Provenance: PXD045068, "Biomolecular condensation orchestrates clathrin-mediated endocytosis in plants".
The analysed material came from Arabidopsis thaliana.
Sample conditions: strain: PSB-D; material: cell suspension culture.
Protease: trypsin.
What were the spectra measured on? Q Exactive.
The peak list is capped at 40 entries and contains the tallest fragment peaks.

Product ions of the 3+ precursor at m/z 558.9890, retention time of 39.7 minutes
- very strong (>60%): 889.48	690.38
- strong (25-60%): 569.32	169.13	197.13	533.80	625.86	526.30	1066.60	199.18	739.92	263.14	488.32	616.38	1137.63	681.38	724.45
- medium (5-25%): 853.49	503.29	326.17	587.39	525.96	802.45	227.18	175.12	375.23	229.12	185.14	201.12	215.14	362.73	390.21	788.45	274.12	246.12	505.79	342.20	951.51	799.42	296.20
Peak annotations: [(169.13, "a2"), (175.12, "y1"), (197.13, "b2"), (201.12, "int. LS"), (229.12, "int. VE"), (296.20, "b3"), (326.17, "int. PVE"), (342.20, "int. VEL"), (362.73, "y6 2+"), (375.23, "y3"), (488.32, "y4"), (525.96, "y15 3+"), (526.30, "y15 3+ isotope"), (533.80, "y10 2+"), (569.32, "y11 2+"), (587.39, "y5"), (625.86, "y12 2+"), (681.38, "y13-H2O 2+"), (690.38, "y13 2+"), (724.45, "y6"), (739.92, "y14 2+"), (788.45, "y15 2+"), (853.49, "y7"), (951.51, "b10"), (1066.60, "y10"), (1137.63, "y11")]
What it could be: {"VPVELAGGVEHVLSIR": "confident"}
Modifications: none
Elemental formula: C75H127N21O22
Theoretical neutral mass: 1673.9465 Da
Precursor error: -0.8 ppm
Matched intensity: 67%
Backbone bonds with an ion: 12 of 15
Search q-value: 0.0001
Measured neutral mass: 1673.945 Da
Residues the ladder does not order: G7-V9, S14-I15